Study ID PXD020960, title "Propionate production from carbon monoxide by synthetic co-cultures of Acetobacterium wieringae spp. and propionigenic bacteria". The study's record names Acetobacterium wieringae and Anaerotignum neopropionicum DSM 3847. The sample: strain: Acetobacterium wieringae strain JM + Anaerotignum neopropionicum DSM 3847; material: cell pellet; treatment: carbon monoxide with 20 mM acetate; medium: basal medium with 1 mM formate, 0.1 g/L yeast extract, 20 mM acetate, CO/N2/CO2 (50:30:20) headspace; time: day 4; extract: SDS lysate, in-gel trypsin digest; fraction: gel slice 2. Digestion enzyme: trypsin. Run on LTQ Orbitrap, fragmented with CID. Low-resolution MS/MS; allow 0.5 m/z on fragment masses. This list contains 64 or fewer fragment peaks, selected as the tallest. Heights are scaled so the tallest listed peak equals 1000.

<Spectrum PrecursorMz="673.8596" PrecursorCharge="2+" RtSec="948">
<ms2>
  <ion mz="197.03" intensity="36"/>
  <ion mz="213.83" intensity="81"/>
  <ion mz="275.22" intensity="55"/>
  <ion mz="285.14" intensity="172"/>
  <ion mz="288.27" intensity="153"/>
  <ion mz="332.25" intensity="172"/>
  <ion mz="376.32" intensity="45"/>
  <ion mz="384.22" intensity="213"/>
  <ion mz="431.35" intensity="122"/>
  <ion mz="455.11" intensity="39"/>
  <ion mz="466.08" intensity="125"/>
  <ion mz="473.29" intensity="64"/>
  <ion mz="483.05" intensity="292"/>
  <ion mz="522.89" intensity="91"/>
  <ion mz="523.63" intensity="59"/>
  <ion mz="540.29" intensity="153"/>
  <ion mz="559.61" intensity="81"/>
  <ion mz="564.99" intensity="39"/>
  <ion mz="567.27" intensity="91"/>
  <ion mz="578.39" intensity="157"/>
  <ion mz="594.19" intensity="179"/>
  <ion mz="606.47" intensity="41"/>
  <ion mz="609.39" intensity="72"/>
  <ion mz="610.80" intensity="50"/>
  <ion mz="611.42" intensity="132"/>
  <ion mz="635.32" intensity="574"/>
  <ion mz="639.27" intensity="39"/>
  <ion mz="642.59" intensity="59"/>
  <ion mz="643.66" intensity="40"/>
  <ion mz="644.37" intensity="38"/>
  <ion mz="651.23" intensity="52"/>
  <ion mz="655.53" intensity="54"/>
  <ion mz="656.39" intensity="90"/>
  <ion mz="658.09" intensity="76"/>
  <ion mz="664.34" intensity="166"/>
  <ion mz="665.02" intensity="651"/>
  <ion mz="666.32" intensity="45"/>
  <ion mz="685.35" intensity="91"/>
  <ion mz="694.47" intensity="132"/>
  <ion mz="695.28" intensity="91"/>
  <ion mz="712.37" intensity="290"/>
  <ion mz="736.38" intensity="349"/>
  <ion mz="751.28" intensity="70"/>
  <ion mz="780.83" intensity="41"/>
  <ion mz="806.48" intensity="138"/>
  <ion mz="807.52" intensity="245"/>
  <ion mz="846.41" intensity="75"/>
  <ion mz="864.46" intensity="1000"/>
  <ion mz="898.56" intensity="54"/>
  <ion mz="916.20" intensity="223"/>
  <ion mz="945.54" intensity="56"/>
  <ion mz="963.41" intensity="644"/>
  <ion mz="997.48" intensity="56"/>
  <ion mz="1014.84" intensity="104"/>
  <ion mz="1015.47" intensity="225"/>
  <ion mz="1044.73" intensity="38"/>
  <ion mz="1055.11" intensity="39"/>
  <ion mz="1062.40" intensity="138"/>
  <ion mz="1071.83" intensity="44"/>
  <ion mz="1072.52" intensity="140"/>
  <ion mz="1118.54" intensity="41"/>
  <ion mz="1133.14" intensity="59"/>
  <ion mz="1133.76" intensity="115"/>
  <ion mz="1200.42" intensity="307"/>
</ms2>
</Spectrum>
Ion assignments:
- 275.22: y2 +QK
- 332.25: y3 +G
- 431.35: y4 +V
- 578.39: y5 +M[+15.9949]
- 635.32: y6 +G
- 736.38: y7 +T
- 807.52: y8 +A
- 864.46: y9 +G
- 963.41: y10 +V
- 1062.40: y11 +V
- 1133.76: y12 +A
- 567.27: y12++
- 285.14: b3 +NVA
- 384.22: b4 +V
- 483.05: b5 +V
- 540.29: b6 +G
- 611.42: b7 +A
- 712.37: b8 +T
- 916.20: b10 +GM[+15.9949]
- 1015.47: b11 +V
- 1072.52: b12 +G
- 1200.42: b13 +Q
- 846.41: y9-H2O
- 945.54: y10-H2O
- 197.03: b2-NH3
- 466.08: b5-NH3
- 594.19: b7-NH3
- 694.47: b8-H2O
- 751.28: b9-H2O
- 898.56: b10-H2O
- 997.48: b11-H2O
- 665.02: precursor-H2O++
Best candidate: NVAVVGATGM[+15.9949]VGQK, probability 99%
Precursor mass error: +1.7 ppm
Bond coverage: 12 of 13
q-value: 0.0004
Precursor neutral mass: 1345.705 Da